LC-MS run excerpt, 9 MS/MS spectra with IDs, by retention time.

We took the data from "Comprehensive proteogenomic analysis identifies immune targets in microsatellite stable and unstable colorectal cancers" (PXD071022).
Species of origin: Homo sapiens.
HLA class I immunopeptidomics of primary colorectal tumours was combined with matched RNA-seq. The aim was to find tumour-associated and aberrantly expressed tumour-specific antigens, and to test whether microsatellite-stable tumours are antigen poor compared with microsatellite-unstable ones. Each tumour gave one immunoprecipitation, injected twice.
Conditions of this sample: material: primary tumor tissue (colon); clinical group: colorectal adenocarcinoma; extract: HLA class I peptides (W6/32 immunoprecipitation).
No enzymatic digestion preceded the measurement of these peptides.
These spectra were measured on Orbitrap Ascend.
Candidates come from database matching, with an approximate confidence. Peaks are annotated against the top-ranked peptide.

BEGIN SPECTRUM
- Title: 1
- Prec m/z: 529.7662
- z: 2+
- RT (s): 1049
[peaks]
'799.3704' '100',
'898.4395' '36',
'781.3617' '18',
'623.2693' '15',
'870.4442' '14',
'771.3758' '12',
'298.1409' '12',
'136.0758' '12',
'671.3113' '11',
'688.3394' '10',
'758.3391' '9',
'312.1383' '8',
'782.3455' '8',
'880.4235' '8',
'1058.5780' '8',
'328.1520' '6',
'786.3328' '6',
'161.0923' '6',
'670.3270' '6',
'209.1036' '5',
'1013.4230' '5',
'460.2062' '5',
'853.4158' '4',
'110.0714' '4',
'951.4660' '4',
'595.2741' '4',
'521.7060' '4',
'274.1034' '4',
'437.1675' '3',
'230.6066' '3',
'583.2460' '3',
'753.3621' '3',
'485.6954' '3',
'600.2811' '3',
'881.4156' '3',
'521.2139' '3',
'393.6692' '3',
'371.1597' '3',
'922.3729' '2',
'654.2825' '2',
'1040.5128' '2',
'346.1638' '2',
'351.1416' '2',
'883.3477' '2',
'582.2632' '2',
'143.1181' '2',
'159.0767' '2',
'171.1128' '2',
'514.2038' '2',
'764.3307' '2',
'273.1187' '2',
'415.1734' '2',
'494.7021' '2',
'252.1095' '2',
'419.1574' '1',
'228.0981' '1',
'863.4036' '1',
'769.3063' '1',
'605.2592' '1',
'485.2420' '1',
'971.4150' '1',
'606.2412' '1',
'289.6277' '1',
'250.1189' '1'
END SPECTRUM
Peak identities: int. VA-CO = 143.1181; y2 = 161.0923; int. VA = 171.1128; b5-H2O = 582.2632; b5-NH3 = 583.2460; b6-NH3 = 654.2825; b6 = 671.3113; a7 = 771.3758; b7-H2O = 781.3617; b7-NH3 = 782.3455; b7 = 799.3704; a8 = 870.4442; b8-H2O = 880.4235; b8-NH3 = 881.4156; b8 = 898.4395; b9-H2O = 951.4660
Proposed peptide: QAREDAQVAA
Estimated confidence: secure, 99%
Precursor mass error: +2.5 ppm
Matched intensity: 55%
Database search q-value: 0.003
Protein match: Annexin A6 (ANXA6, P08133)
Residues: 518-527

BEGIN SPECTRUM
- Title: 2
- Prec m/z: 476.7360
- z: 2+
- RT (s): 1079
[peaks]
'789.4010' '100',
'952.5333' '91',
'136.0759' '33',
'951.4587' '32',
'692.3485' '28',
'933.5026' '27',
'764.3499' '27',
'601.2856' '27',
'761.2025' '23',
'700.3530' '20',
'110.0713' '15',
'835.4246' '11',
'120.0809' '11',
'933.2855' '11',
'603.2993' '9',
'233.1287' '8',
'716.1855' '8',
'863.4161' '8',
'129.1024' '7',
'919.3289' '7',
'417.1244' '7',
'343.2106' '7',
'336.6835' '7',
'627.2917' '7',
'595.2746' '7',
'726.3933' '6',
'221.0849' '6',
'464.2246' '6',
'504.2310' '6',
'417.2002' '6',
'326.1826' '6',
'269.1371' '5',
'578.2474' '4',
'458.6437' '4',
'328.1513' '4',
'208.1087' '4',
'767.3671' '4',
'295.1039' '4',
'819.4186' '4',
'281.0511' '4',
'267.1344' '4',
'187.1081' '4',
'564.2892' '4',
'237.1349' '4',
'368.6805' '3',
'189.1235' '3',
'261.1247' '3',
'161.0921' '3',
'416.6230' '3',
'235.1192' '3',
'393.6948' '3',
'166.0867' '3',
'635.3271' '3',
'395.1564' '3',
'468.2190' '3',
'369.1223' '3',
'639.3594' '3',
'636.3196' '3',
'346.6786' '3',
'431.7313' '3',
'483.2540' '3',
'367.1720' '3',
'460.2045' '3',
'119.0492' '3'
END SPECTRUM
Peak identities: H immonium = 110.0713; Y immonium = 136.0759; y2 = 189.1235; a2 = 233.1287; b2 = 261.1247; y3 = 326.1826; y7^2+ = 346.6786; int. GATH = 367.1720; int. PGATH = 464.2246; parent-NH3^2+ = 468.2190; y5 = 564.2892; int. PGATHH = 601.2856; b6 = 627.2917; y6 = 635.3271; y7 = 692.3485; b7 = 764.3499; y8 = 789.4010; a8 = 835.4246; b8 = 863.4161
Proposed peptide: YPGATHHVA
Estimated confidence: secure, 99%
Precursor mass error: +1.2 ppm
Matched intensity: 43%
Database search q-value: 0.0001
Protein match: Mast cell carboxypeptidase A (CPA3, P15088)
Residues: 53-61

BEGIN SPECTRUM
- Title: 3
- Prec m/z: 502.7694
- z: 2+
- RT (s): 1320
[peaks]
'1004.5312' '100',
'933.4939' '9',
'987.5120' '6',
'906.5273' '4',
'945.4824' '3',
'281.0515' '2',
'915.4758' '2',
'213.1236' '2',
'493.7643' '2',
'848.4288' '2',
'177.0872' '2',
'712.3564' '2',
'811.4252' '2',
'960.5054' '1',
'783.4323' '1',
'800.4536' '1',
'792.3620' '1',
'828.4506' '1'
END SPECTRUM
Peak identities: y2 = 177.0872; parent-H2O^2+ = 493.7643; b6-NH3 = 712.3564; a7 = 800.4536; b7-NH3 = 811.4252; b7 = 828.4506; y8 = 848.4288; b8 = 915.4758; parent = 1004.5312
Proposed peptide: RPRSMTVSA
Estimated confidence: probable, 90%
Precursor mass error: +0.9 ppm
Matched intensity: 79%
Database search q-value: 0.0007
Protein match: Protein MTSS 1 (MTSS1, O43312)
Residues: 457-465

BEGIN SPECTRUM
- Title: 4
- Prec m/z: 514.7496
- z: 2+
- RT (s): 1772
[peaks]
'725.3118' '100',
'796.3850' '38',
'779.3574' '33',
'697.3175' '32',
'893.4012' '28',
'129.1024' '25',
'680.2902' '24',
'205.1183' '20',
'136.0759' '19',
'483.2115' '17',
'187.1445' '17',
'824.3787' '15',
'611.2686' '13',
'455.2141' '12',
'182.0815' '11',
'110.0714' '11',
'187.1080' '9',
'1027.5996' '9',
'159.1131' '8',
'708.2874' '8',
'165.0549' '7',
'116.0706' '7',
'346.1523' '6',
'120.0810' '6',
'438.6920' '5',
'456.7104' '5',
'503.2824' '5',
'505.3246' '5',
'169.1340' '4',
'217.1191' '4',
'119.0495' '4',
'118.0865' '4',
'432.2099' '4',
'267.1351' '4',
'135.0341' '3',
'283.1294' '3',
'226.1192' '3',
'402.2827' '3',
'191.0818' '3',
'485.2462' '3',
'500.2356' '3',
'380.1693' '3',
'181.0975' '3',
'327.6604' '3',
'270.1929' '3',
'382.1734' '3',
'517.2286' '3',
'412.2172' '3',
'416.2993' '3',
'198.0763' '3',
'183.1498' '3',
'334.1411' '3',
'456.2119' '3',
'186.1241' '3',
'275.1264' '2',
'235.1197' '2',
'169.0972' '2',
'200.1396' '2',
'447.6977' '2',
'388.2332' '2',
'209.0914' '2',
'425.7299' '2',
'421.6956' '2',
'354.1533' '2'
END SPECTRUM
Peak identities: H immonium = 110.0714; y1 = 118.0865; a2 = 181.0975; y2-H2O = 187.1080; b2-H2O = 191.0818; y2 = 205.1183; b2 = 209.0914; int. PH = 235.1197; int. HH = 275.1264; b3 = 346.1523; b6-H2O^2+ = 354.1533; int. HQN = 380.1693; b8-NH3^2+ = 447.6977; a4 = 455.2141; b8^2+ = 456.2119; b4 = 483.2115; int. PHHQ = 500.2356; int. HHQN = 517.2286; b5 = 611.2686; a6 = 697.3175; b6-NH3 = 708.2874; b6 = 725.3118; a7 = 796.3850; b7 = 824.3787; b8-H2O = 893.4012
Proposed peptide: (-17.03)-QPHHQNVSV
Estimated confidence: secure, 99%
Precursor mass error: +1.1 ppm
Matched intensity: 57%
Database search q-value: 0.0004
Protein match: Twisted gastrulation protein homolog 1 (TWSG1, Q9GZX9)
Residues: 142-150

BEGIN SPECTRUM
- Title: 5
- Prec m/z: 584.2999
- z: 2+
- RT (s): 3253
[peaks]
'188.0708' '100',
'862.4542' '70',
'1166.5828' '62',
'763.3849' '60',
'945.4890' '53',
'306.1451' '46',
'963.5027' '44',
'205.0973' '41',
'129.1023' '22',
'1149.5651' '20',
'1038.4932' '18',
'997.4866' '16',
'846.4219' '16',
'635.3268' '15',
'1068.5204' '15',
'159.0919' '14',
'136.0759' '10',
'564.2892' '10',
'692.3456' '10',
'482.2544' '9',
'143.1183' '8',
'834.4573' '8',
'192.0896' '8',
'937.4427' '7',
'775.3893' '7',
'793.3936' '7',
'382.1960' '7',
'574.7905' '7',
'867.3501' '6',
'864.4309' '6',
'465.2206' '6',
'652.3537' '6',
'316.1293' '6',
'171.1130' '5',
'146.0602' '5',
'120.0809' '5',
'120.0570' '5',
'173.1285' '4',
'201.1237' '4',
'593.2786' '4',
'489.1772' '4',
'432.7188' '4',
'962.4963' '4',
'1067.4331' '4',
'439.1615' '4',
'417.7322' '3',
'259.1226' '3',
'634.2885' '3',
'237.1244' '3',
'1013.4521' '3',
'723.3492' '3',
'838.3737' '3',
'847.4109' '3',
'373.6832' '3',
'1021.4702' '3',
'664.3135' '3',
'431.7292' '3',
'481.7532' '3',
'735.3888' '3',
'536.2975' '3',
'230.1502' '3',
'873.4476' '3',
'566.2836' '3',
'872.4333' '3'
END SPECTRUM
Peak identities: a2 = 143.1183; W immonium = 159.0919; b2 = 171.1130; int. VT-CO = 173.1285; int. VT = 201.1237; y1 = 205.0973; y2 = 306.1451; b8-NH3^2+ = 373.6832; b8^2+ = 382.1960; b9^2+ = 431.7292; b10^2+ = 482.2544; a6 = 536.2975; b6 = 564.2892; b7 = 635.3268; a8 = 735.3888; b8 = 763.3849; a9 = 834.4573; b9 = 862.4542; b10-H2O = 945.4890; b10 = 963.5027; y9 = 997.4866; y10 = 1068.5204
Proposed peptide: VAGQAHAQVTW
Estimated confidence: secure, 99%
Precursor mass error: +1.7 ppm
Matched intensity: 52%
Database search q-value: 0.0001
Protein match: Basement membrane-specific heparan sulfate proteoglycan core protein (HSPG2, P98160)
Probable second peptide in the scan: KTVDKFNEW, 2+, precursor 583.80. Ions: b2 = 230.1502; y5 = 723.3492; y6 = 838.3737; y7 = 937.4427; b8 = 962.4963; y8 = 1038.4932

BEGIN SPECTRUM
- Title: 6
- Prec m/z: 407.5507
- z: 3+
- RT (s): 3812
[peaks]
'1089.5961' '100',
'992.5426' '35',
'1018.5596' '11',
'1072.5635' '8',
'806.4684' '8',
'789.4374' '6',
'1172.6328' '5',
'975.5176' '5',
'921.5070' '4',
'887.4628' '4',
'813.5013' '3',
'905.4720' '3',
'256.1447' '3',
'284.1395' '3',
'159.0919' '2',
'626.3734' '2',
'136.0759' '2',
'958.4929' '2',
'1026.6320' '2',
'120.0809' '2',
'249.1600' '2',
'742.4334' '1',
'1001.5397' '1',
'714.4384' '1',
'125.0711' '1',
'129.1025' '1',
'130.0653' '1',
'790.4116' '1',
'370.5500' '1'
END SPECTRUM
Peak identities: Y immonium = 136.0759; W immonium = 159.0919; int. PW-CO = 256.1447; int. PW = 284.1395; y5-NH3 = 626.3734; y6-NH3 = 789.4374; y6 = 806.4684; int. PWYQRR = 887.4628; y7-NH3 = 975.5176; y7 = 992.5426; y8-NH3 = 1072.5635; y8 = 1089.5961
Proposed peptide: MPWYQRRIA
Estimated confidence: probable, 90%
Precursor mass error: +1.5 ppm
Matched intensity: 81%
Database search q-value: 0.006
Protein match: Regulator of microtubule dynamics protein 1 (RMDN1, Q96DB5)
Residues: 221-229

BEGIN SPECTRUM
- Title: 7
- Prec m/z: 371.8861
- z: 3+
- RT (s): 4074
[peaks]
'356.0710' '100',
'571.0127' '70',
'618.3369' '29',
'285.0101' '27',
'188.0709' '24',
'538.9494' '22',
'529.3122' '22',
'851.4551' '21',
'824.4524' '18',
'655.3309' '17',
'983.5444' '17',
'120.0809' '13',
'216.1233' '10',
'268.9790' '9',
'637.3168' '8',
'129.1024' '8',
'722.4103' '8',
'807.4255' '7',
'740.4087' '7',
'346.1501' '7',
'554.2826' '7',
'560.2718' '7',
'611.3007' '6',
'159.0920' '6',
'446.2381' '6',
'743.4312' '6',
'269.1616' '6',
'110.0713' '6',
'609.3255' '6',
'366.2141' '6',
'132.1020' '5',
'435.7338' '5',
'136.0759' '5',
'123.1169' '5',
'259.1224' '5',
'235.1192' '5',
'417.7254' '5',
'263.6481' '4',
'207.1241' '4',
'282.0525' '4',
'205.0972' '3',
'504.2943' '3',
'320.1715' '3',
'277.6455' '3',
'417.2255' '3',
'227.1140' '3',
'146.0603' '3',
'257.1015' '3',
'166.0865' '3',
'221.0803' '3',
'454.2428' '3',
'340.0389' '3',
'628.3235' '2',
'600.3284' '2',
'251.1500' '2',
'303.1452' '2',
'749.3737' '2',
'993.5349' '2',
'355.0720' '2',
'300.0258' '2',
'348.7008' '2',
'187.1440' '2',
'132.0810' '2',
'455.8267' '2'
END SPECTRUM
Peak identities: H immonium = 110.0713; y1 = 132.1020; Y immonium = 136.0759; b4^2+ = 277.6455; b2-NH3 = 303.1452; b2 = 320.1715; parent-NH3^3+ = 366.2141; b3 = 417.2255; b4 = 554.2826; b5-H2O = 637.3168; b5 = 655.3309; b7-H2O = 851.4551
Proposed peptide: YRPHTITLL
Estimated confidence: probable, 90%
Precursor mass error: +2.0 ppm
Matched intensity: 14%
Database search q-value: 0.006
Protein match: Phosphatidylserine synthase 1 (PTDSS1, P48651)
Residues: 38-46

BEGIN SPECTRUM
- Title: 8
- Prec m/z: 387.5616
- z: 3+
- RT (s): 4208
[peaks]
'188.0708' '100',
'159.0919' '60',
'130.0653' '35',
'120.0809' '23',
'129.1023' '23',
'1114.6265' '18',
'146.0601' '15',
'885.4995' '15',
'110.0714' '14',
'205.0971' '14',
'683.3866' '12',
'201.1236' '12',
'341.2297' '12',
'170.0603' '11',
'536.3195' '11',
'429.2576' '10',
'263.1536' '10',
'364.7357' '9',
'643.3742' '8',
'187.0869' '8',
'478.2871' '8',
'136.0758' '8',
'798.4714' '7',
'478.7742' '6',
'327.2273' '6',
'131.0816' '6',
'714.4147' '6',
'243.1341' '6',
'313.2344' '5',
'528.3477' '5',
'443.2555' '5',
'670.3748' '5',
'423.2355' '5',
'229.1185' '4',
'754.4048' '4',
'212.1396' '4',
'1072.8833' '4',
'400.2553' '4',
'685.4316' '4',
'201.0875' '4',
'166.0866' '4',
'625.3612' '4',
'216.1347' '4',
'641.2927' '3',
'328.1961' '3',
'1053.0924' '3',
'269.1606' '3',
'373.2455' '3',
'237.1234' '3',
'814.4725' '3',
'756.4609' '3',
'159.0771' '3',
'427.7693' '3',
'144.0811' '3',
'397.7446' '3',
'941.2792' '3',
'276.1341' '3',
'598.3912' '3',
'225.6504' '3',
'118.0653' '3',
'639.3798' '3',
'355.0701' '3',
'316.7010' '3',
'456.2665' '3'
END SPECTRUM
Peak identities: H immonium = 110.0714; F immonium = 120.0809; y1 = 166.0866; a3 = 313.2344; b3 = 341.2297; y3 = 423.2355; b4 = 478.2871; y4 = 536.3195; b5 = 625.3612; y5 = 683.3866
Proposed peptide: RALHFLTRF
Estimated confidence: secure, 99%
Precursor mass error: +1.3 ppm
Matched intensity: 16%
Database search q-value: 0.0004
Protein match: Sterol regulatory element-binding protein 1 (SREBF1, P36956)
Residues: 732-740

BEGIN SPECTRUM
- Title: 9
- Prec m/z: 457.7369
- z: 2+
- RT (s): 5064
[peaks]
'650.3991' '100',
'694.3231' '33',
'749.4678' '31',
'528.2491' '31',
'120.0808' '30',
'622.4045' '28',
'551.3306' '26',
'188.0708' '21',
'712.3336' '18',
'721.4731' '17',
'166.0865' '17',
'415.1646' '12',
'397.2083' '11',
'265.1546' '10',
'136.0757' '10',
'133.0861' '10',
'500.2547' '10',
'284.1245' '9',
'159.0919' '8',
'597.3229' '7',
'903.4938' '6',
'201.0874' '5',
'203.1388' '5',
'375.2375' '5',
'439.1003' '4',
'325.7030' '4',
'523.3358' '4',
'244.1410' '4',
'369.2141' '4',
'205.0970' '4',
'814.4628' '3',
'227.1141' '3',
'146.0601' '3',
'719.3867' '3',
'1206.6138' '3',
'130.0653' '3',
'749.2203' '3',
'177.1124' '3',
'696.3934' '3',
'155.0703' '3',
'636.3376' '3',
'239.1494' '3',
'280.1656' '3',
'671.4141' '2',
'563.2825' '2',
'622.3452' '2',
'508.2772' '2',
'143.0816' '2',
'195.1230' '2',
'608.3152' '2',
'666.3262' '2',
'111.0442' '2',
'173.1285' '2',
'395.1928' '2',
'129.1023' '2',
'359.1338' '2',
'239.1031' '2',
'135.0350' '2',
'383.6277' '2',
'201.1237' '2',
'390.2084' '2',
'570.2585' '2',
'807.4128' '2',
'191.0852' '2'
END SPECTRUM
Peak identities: y2 = 203.1388; y4-H2O = 369.2141; b4 = 415.1646; a5 = 500.2547; b5 = 528.2491; y6-H2O = 597.3229; b7-H2O = 694.3231; b7 = 712.3336; b8-H2O = 807.4128
Proposed peptide: MPADLPSLA
Estimated confidence: probable, 90%
Precursor mass error: +1.5 ppm
Matched intensity: 22%
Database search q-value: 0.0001
Protein match: Albumin (ALB, P02768)
Residues: 322-330